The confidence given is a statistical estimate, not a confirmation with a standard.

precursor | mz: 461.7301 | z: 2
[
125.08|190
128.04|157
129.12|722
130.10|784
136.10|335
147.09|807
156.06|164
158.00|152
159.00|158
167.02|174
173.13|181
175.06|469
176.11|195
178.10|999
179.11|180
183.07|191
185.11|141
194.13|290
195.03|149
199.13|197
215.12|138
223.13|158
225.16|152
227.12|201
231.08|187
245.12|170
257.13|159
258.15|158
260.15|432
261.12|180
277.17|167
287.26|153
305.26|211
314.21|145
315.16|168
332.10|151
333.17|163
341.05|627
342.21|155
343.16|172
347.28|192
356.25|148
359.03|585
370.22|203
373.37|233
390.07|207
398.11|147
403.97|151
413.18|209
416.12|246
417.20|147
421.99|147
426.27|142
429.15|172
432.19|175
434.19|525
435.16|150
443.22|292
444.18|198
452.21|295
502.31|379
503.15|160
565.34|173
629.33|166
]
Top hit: not identified

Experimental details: Biological source: Mus musculus. The mass spectrometer was Orbitrap Fusion Lumos. MS2 resolution: low (0.5 m/z tolerance).